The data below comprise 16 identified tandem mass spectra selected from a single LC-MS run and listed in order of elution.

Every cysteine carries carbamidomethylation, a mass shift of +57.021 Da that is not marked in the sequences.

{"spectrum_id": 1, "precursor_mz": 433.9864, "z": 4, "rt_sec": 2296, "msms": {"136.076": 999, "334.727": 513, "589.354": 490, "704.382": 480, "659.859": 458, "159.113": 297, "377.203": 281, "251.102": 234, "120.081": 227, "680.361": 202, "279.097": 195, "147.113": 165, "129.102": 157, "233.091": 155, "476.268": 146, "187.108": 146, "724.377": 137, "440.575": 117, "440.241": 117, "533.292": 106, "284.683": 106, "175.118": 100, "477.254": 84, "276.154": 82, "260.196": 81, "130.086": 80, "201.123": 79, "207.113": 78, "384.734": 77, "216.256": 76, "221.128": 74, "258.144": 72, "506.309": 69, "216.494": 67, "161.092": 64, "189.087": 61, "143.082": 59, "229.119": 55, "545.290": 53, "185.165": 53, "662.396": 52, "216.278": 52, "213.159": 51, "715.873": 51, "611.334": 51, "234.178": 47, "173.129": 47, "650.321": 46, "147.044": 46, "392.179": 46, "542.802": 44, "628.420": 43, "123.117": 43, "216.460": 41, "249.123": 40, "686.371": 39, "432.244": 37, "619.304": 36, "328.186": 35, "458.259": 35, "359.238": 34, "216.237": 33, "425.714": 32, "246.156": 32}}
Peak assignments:
175.118 y1+ +R
246.156 y2+ +A
359.238 y3+ +I
506.309 y4+ +F
662.396 y6+ +GV
542.802 y9++ +RHE
611.334 y10++ +H
659.859 y11++ +P
440.241 y11+++
724.377 y12++ +E
545.290 y14+++ +SV
187.108 b2+ +VS
715.873 y12-NH3++
159.113 a2+
120.081 F immonium
440.575 y11+++ iso1
Candidate sequences:
* VSVEPHRHEGVFIAR	0.99

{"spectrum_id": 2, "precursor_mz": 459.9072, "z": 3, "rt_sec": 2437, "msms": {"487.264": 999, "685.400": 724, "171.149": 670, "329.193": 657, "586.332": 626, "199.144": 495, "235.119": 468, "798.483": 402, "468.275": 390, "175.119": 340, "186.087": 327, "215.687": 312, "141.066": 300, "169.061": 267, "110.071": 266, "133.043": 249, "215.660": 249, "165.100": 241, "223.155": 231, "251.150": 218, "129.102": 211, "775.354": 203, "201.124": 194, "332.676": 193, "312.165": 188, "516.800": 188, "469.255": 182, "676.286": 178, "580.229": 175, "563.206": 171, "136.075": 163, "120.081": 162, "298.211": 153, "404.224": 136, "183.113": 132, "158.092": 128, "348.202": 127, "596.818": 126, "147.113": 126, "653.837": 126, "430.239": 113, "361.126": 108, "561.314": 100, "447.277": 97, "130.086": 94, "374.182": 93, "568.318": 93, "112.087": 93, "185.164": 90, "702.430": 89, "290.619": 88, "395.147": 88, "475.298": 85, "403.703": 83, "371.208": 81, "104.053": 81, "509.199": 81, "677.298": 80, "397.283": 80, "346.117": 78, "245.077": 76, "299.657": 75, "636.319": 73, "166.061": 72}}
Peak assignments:
175.119 y1+ +R
329.193 y3+ +PG
165.100 y3++
430.239 y4+ +T
487.264 y5+ +G
586.332 y6+ +V
685.400 y7+ +V
798.483 y8+ +I
468.275 y9++ +H
516.800 y10++ +P
596.818 y11++ +C
653.837 y12++ +N
186.087 b2+ +AN
346.117 b3+ +C
580.229 b5+ +PH
290.619 b5++
312.165 y3-NH3+
469.255 y5-H2O+
568.318 y6-H2O+
169.061 b2-NH3+
563.206 b5-NH3+
676.286 b6-NH3+
775.354 b7-NH3+
158.092 a2+
171.149 internal VV-CO
199.144 internal VV
223.155 internal HI-CO
235.119 internal PH
251.150 internal HI
348.202 internal PHI
395.147 internal CPH
110.071 H immonium
112.087 R-NH3 immonium
133.043 C(cam) immonium
Candidate sequences:
* ANCPHIVVGTPGR	0.99

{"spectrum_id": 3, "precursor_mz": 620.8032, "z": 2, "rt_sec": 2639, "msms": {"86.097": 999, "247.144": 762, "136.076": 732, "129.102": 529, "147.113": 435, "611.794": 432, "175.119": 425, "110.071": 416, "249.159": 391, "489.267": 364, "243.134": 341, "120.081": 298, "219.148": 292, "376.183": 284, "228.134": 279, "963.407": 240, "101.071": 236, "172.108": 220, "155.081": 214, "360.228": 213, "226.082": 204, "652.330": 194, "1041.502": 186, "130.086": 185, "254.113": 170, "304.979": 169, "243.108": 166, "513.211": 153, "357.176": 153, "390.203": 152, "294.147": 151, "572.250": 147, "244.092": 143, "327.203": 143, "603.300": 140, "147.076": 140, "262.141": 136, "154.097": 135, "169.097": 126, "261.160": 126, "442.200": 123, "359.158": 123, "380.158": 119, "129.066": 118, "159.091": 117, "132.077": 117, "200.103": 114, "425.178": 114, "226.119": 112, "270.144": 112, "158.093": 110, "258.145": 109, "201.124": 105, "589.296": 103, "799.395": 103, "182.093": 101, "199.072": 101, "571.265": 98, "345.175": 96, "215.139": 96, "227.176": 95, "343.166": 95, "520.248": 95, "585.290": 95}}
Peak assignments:
147.113 y1+ +K
262.141 y2+ +D
376.183 y3+ +N
489.267 y4+ +I
652.330 y5+ +Y
799.395 y6+ +F
1041.502 y9+ +AGN
200.103 b2+ +QA
442.200 b5+ +AGN
129.102 y1-H2O+
130.086 y1-NH3+
359.158 y3-NH3+
182.093 b2-H2O+
254.113 b3-NH3+
425.178 b5-NH3+
571.265 b6-H2O+
572.250 b6-NH3+
101.071 a1+
172.108 a2+
611.794 precursor-H2O++
129.066 internal AG
228.134 internal IN
243.108 internal AGN
86.097 L/I immonium
120.081 F immonium
136.076 Y immonium
Candidate sequences:
* QAAGNFYINDK	0.99

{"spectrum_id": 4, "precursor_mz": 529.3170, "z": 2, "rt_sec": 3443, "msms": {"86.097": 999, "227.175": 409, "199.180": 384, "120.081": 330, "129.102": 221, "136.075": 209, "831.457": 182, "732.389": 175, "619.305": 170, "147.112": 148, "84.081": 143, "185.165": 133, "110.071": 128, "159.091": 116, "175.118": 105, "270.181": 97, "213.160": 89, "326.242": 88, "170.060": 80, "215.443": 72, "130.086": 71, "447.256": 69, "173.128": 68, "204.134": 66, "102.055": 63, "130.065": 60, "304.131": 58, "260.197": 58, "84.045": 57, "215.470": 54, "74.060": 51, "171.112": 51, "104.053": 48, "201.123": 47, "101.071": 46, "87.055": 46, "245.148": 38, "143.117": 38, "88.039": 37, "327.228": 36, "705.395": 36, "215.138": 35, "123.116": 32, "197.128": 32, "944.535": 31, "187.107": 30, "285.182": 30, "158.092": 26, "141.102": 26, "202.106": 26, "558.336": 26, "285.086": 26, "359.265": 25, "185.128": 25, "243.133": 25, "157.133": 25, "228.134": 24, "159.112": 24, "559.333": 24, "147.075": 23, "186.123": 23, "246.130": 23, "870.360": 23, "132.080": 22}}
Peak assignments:
147.112 y1+ +K
204.134 y2+ +G
447.256 y5+ +SGV
619.305 y7+ +GD
732.389 y8+ +L
831.457 y9+ +V
944.535 y10+ +L
227.175 b2+ +IL
326.242 b3+ +V
129.102 y1-H2O+
130.086 y1-NH3+
186.123 y2-H2O+
187.107 y2-NH3+
199.180 a2+
143.117 internal LG-CO
171.112 internal LG
185.165 internal LV-CO
213.160 internal LV
270.181 internal VLG
84.081 K-NH3 immonium
86.097 L/I immonium
88.039 D immonium
Candidate sequences:
* ILVLGDSGVGK	0.95

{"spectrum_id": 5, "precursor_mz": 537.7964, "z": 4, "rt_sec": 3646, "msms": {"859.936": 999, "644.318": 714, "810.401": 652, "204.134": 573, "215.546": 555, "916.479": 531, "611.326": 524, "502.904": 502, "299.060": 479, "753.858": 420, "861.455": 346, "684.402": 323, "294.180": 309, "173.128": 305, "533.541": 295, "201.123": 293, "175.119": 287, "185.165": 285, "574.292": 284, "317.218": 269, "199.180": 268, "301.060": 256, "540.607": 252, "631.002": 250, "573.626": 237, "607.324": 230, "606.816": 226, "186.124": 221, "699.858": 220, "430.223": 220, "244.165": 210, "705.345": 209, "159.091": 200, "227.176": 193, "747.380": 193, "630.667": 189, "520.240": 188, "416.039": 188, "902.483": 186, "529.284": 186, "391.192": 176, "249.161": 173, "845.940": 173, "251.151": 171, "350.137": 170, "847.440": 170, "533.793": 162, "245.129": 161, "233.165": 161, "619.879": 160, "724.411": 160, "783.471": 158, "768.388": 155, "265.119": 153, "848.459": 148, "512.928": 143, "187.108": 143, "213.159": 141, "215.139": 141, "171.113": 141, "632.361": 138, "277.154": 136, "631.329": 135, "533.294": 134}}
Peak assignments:
204.134 y2+ +GK
317.218 y3+ +L
619.879 y11++
684.402 y12++ +E
430.223 b3+ +RLC
644.318 b5+ +VD
391.192 b6++ +H
520.240 b8++ +EE
753.858 b12++
502.904 b12+++
810.401 b13++ +I
540.607 b13+++
859.936 b14++ +V
573.626 b14+++
916.479 b15++ +I
611.326 b15+++
186.124 y2-H2O+
187.108 y2-NH3+
533.294 precursor-H2O++++
533.541 precursor-NH3++++
171.113 internal LG
185.165 internal IV-CO
199.180 internal IL-CO
213.159 internal IV
227.176 internal IL
533.793 precursor-NH3++++ iso1
Candidate sequences:
* RLCVDHEEVRPDIVILGK	0.99

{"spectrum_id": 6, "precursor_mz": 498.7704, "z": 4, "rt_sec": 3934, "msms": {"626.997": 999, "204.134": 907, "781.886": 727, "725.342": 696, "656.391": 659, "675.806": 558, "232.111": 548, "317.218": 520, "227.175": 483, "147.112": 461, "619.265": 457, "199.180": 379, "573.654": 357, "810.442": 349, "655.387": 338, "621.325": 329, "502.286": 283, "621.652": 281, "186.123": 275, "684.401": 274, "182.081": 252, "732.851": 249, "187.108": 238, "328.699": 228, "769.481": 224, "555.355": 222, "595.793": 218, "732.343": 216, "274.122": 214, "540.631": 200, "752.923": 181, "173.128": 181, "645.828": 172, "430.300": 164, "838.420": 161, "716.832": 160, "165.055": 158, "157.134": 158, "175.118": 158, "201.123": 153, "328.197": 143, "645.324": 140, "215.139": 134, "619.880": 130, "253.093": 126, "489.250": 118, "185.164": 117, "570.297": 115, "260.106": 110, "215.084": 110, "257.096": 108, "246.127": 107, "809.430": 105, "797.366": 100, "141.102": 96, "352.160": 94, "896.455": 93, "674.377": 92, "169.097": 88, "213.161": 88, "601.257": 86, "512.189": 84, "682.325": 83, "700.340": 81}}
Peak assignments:
147.112 y1+ +K
204.134 y2+ +G
317.218 y3+ +L
430.300 y4+ +I
555.355 y10++
619.880 y11++ +E
684.401 y12++ +E
752.923 y13++ +H
502.286 y13+++
810.442 y14++ +D
540.631 y14+++
573.654 y15+++ +V
626.997 y16+++ +C
274.122 b2+ +LC
675.806 b11++
732.343 b12++ +I
781.886 b13++ +V
838.420 b14++ +I
186.123 y2-H2O+
187.108 y2-NH3+
246.127 a2+
185.164 internal IV-CO
199.180 internal IL-CO
213.161 internal IV
227.175 internal IL
232.111 internal CV-CO
253.093 internal DH
260.106 internal CV
352.160 internal VDH
512.189 internal CVDH
732.851 b12++ iso1
Candidate sequences:
* LCVDHEEVRPDIVILGK	0.99

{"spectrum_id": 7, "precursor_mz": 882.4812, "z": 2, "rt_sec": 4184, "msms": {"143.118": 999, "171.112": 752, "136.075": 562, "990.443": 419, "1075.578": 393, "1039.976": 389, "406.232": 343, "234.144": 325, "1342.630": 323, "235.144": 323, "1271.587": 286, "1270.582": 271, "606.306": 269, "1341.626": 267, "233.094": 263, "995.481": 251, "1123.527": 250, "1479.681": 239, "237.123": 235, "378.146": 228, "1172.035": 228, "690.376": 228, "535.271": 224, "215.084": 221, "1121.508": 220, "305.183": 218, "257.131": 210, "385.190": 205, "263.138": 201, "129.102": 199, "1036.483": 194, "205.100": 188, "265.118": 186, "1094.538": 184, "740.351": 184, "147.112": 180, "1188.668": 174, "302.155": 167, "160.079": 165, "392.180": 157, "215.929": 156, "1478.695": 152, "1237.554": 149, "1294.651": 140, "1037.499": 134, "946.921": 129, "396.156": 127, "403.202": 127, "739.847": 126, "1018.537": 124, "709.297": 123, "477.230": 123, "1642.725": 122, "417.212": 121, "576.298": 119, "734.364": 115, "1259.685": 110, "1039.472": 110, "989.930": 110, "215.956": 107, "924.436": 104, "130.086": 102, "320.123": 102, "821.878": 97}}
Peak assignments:
147.112 y1+ +K
690.376 y7+
1018.537 y11+
1075.578 y12+ +G
1188.668 y13+ +I
1259.685 y14+ +A
263.138 b2+ +VY
392.180 b3+ +E
576.298 b5+ +LA
129.102 y1-H2O+
130.086 y1-NH3+
235.144 a2+
136.075 Y immonium
Candidate sequences:
* VYELAIGGTAVGTGLNTK	0.90
Likely interfering peptide: AVMTYVSSYYHAFSSSQQAETASK (3+, m/z 881.74): b2+ 171.112, y2+ 234.144, b3+ 302.155, y3+ 305.183, b4+ 403.202, y5+ 535.271, y6+ 606.306, y7+ 734.364, y10+ 1036.483, y12+ 1270.582, y13+ 1341.626

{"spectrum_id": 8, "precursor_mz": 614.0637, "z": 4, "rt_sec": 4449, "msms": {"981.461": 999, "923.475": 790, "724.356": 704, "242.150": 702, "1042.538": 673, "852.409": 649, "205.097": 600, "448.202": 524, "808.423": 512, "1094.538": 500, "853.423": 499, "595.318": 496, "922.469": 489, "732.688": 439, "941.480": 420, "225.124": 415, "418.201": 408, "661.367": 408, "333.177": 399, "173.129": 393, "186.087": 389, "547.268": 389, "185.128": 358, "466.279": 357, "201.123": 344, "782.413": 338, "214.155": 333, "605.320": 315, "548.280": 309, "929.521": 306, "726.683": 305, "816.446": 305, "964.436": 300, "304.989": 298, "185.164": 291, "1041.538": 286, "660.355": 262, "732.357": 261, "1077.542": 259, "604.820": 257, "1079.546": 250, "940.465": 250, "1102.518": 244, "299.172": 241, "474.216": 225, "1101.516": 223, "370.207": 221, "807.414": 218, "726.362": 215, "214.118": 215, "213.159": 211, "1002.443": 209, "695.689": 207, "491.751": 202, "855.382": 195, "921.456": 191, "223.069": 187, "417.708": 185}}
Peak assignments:
466.279 y3+ +YRK
595.318 y4+ +E
724.356 y5+ +E
852.409 y6+ +Q
981.461 y7+ +E
1094.538 y8+ +L
1042.538 y16++
242.150 b2+ +LQ
370.207 b3+ +Q
491.751 b8++
417.708 y6-H2O++
418.201 y6-NH3++
964.436 y7-NH3+
1077.542 y8-NH3+
225.124 b2-NH3+
548.280 b9-H2O++
921.456 b15-NH3++
214.155 a2+
Candidate sequences:
* LQQLFNHTMFVLEQEEYRK	0.99

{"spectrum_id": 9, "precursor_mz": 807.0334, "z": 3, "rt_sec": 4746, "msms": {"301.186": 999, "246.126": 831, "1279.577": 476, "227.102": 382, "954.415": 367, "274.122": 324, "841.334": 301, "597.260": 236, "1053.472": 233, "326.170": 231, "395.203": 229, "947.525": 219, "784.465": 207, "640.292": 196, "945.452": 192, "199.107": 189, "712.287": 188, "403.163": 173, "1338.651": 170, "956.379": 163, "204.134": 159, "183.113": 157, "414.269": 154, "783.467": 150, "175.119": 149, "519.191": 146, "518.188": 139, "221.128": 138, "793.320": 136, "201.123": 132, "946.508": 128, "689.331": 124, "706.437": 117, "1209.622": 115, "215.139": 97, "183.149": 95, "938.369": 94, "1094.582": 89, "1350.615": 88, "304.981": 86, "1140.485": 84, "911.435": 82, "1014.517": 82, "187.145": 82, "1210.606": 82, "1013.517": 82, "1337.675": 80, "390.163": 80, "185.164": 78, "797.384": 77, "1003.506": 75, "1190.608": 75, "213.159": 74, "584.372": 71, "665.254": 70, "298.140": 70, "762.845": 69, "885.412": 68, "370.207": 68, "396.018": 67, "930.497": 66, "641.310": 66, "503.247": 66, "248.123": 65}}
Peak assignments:
175.119 y1+ +R
395.203 y3+ +YG
597.260 y5+ +SD
712.287 y6+ +D
841.334 y7+ +E
954.415 y8+ +L
1053.472 y9+ +V
1279.577 y11+ +PE
640.292 y11++
1350.615 y12+ +A
793.320 b7+
956.379 b8+ +Y
938.369 b8-H2O+
221.128 a2+
298.140 internal APE
326.170 internal PEV
390.163 internal PEY
503.247 internal PEYL
Candidate sequences:
* TFCGTPEYLAPEVLEDSDYGR	0.99

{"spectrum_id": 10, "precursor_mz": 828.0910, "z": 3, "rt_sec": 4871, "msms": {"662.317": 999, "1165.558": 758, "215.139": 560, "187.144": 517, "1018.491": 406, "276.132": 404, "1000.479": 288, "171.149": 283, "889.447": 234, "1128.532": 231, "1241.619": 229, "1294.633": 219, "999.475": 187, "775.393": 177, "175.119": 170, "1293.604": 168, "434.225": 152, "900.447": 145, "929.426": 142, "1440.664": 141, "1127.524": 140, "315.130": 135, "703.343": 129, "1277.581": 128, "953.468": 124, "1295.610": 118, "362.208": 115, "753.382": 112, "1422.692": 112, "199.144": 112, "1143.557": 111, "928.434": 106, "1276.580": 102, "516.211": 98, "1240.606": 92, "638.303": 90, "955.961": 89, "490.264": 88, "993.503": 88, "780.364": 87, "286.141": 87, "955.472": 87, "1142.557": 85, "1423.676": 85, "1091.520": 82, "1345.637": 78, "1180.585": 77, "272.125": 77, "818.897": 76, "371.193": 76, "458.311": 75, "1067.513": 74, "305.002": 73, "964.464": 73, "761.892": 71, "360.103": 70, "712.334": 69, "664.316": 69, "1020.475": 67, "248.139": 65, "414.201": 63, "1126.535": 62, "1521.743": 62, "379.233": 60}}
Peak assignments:
175.119 y1+ +R
458.311 y4+ +VLA
953.468 y8+
1180.585 y10+ +NL
1294.633 y11+ +N
1422.692 y12+ +Q
900.447 y15++ +FMV
964.464 y16++ +Q
1142.557 y20++
199.144 b2+ +VV
371.193 b4+ +GD
955.472 b17++
703.343 y12-NH3++
955.961 y16-NH3++
171.149 a2+
Candidate sequences:
* VVGDLAQFMVQNNLNEHDVLAR	0.99

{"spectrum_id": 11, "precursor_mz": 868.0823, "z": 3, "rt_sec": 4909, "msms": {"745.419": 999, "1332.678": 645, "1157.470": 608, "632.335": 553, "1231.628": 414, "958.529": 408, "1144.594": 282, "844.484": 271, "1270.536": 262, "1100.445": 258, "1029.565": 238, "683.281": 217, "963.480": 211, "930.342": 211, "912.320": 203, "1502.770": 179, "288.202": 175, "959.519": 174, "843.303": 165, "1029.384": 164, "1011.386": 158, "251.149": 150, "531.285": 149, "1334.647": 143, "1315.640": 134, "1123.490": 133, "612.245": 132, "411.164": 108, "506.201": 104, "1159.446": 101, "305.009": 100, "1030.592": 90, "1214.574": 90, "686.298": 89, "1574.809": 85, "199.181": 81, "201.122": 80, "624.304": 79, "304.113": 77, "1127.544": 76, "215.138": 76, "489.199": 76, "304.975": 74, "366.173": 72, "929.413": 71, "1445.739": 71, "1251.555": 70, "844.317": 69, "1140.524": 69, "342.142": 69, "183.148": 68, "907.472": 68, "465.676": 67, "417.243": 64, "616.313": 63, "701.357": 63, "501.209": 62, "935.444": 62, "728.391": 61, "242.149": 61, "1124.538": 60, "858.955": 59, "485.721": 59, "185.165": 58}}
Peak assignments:
288.202 y2+ +LR
417.243 y3+ +E
531.285 y4+ +N
632.335 y5+ +T
745.419 y6+ +L
844.484 y7+ +V
958.529 y8+ +N
1029.565 y9+ +A
1144.594 y10+ +D
1231.628 y11+ +S
616.313 y11++
1332.678 y12+ +T
1445.739 y13+ +I
1502.770 y14+ +G
251.149 b2+ +LH
366.173 b3+ +D
612.245 b5+ +DM
683.281 b6+ +A
342.142 b6++
843.303 b7+ +C
930.342 b8+ +S
465.676 b8++
1100.445 b10+ +VA
1157.470 b11+ +G
1270.536 b12+ +I
686.298 b13++ +T
929.413 b18++
1214.574 b23++
728.391 y6-NH3+
1315.640 y12-NH3+
912.320 b8-H2O+
1011.386 b9-H2O+
506.201 b9-H2O++
215.138 internal IT
242.149 internal AGI
304.113 internal TSD
Candidate sequences:
* LHDDMACSVAGITSDANVLTNELR	0.99

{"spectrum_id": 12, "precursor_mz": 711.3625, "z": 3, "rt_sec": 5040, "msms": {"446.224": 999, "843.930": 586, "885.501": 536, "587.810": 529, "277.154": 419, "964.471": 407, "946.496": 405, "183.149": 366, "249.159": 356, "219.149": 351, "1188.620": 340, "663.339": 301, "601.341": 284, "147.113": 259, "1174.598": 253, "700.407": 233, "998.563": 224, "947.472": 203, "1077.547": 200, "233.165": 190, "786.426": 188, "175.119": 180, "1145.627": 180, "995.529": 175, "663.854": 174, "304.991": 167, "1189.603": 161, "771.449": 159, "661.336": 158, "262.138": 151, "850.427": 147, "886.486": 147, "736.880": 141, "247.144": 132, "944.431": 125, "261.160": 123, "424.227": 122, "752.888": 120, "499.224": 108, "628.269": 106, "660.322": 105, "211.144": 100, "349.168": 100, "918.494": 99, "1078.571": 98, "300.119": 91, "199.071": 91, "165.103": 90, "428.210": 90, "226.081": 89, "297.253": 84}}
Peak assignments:
147.113 y1+ +K
262.138 y2+ +D
349.168 y3+ +S
446.224 y4+ +P
660.322 y6+ +VD
944.431 y8+ +HF
946.496 b8+
1188.620 b10+ +IE
663.339 b11++ +H
736.880 b12++ +F
786.426 b13++ +V
843.930 b14++ +D
428.210 y4-H2O+
300.119 internal DPS
Candidate sequences:
* VREFTLAEIEHFVDPSDK	0.99

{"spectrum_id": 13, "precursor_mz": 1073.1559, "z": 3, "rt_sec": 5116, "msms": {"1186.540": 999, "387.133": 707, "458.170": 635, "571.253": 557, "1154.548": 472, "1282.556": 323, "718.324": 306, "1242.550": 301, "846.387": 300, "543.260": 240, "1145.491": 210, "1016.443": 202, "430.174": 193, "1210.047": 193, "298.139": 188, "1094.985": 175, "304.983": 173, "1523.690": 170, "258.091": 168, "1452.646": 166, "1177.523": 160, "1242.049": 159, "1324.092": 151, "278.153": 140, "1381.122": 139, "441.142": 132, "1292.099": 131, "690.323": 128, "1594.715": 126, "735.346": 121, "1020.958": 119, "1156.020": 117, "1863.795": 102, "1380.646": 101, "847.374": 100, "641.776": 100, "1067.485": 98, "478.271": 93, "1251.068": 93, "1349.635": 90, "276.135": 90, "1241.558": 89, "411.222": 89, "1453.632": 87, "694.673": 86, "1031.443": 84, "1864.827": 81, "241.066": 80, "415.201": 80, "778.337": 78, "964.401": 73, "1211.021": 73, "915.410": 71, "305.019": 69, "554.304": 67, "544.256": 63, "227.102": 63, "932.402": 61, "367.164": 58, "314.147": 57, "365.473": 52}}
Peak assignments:
278.153 y2+ +MK
478.271 y4+ +SI
915.410 y7+ +CYN
1016.443 y8+ +T
1145.491 y9+ +E
1282.556 y10+ +H
641.776 y10++
1452.646 y12+ +GI
1523.690 y13+ +A
1020.958 y18++
1186.540 y21++ +PSF
1324.092 y23++ +FQ
1380.646 y24++ +L
258.091 b2+ +CP
387.133 b3+ +E
458.170 b4+ +A
571.253 b5+ +L
718.324 b6+ +F
846.387 b7+ +Q
1177.523 b10+ +PSF
1241.558 y22-H2O++
1242.049 y22-NH3++
430.174 a4+
543.260 a5+
690.323 a6+
1067.485 precursor-NH3+++
227.102 internal PE
276.135 internal FQ
298.139 internal PEA
411.222 internal PEAL
1242.550 y22-NH3++ iso1
Candidate sequences:
* CPEALFQPSFLGMESAGIHETCYNSIMK	0.99

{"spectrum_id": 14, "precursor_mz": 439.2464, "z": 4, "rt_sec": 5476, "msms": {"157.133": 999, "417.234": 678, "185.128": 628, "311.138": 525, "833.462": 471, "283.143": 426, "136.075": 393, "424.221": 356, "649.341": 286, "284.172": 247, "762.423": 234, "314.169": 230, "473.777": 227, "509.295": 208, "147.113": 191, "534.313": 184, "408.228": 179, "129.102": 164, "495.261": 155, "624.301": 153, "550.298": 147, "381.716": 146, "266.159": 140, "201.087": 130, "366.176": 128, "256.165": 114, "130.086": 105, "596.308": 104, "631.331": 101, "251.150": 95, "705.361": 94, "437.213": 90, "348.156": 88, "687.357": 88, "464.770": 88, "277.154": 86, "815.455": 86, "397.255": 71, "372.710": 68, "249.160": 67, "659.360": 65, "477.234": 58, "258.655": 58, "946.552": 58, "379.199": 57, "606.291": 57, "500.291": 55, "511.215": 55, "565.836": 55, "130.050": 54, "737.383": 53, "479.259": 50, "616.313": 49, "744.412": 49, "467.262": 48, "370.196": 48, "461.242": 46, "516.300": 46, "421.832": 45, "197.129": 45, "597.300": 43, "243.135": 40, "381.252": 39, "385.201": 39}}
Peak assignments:
147.113 y1+ +K
284.172 y2+ +H
397.255 y3+ +L
534.313 y4+ +H
649.341 y5+ +D
762.423 y6+ +L
381.716 y6++
833.462 y7+ +A
417.234 y7++
946.552 y8+ +I
473.777 y8++
509.295 y9++ +A
565.836 y10++ +L
311.138 b2+ +FY
424.221 b3+ +L
495.261 b4+ +A
624.301 b5+ +E
737.383 b6+ +L
129.102 y1-H2O+
130.086 y1-NH3+
266.159 y2-H2O+
516.300 y4-H2O+
631.331 y5-H2O+
744.412 y6-H2O+
372.710 y6-H2O++
815.455 y7-H2O+
408.228 y7-H2O++
464.770 y8-H2O++
500.291 y9-H2O++
606.291 b5-H2O+
283.143 a2+
467.262 a4+
596.308 a5+
157.133 internal LA-CO
185.128 internal LA
201.087 internal AE
243.135 internal EL
249.160 internal YL-CO
251.150 internal HL
256.165 internal AIA
277.154 internal YL
314.169 internal LAE
366.176 internal LDH
437.213 internal ALDH
477.234 internal YLAE
479.259 internal LDHL
136.075 Y immonium
Candidate sequences:
* FYLAELAIALDHLHK	0.99

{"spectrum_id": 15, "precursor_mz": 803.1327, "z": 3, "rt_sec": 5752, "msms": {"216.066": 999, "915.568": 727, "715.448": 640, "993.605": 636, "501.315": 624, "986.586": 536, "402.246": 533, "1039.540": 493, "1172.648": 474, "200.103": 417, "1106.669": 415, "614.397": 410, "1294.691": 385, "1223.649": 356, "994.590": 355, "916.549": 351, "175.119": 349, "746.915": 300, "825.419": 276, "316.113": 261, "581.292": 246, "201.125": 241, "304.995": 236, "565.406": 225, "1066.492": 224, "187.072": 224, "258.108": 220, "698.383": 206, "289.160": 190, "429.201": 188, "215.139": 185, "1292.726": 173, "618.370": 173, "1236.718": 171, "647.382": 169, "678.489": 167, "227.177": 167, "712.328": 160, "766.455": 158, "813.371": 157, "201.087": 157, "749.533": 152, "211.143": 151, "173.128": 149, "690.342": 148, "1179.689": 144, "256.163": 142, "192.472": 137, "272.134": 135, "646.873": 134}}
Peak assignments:
175.119 y1+ +R
289.160 y2+ +N
402.246 y3+ +I
501.315 y4+ +V
614.397 y5+ +L
715.448 y6+ +T
915.568 y8+ +LS
986.586 y9+ +A
1172.648 y11+ +GE
565.406 b5+
678.489 b6+ +I
749.533 b7+ +A
993.605 b9+ +ED
1106.669 b10+ +I
618.370 b11++ +E
1292.726 b12+ +G
646.873 b12++
746.915 b14++ +EA
272.134 y2-NH3+
173.128 internal LS-CO
187.072 internal EG
201.087 internal AE
201.125 internal LS
211.143 internal PL
215.139 internal TL
227.177 internal LI
258.108 internal GEA
316.113 internal AED
Candidate sequences:
* KPLIIIAEDIEGEALSTLVINR	0.99
Likely interfering peptide: AQLAAITLIMGTFEK (2+, m/z 803.95): b2+ 200.103, y5+ 581.292, y6+ 712.328, y7+ 825.419, y9+ 1039.540

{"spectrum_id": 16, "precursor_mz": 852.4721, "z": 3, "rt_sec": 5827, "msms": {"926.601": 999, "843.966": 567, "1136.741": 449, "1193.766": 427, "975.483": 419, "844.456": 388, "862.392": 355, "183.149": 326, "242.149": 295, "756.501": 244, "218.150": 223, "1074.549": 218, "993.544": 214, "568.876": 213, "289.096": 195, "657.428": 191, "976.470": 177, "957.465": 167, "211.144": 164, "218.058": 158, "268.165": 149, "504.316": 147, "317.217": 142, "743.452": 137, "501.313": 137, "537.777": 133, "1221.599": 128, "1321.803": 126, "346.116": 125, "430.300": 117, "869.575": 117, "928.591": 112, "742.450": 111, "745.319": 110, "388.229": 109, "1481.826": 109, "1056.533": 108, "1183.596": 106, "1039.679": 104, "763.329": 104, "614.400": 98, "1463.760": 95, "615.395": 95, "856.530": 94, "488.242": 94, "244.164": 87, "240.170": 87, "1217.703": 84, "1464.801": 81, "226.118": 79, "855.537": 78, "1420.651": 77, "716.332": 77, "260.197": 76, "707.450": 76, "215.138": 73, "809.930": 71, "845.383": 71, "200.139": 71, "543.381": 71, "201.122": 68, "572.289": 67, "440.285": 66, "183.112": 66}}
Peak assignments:
218.150 y2+ +AK
317.217 y3+ +V
430.300 y4+ +L
543.381 y5+ +L
657.428 y6+ +N
756.501 y7+ +V
869.575 y8+ +L
926.601 y9+ +G
1039.679 y10+ +I
1136.741 y11+ +P
568.876 y11++
1193.766 y12+ +G
1321.803 y14+ +GA
1481.826 y15+ +C
242.149 b3+ +AGI
763.329 b8+
862.392 b9+ +V
975.483 b10+ +L
1074.549 b11+ +V
200.139 y2-H2O+
201.122 y2-NH3+
1464.801 y15-NH3+
745.319 b8-H2O+
957.465 b10-H2O+
1056.533 b11-H2O+
183.149 internal PI-CO
211.144 internal PI
215.138 internal IT
218.058 internal CG
226.118 internal AGP
268.165 internal GPI
289.096 internal CGA
346.116 internal CGAG
440.285 internal LVNL
Candidate sequences:
* AGITM(+15.99)GDTVLVCGAGPIGLVNLLVAK	0.99

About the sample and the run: Digestion protease: trypsin. Fragmentation by HCD; spectra measured on Q Exactive HF-X.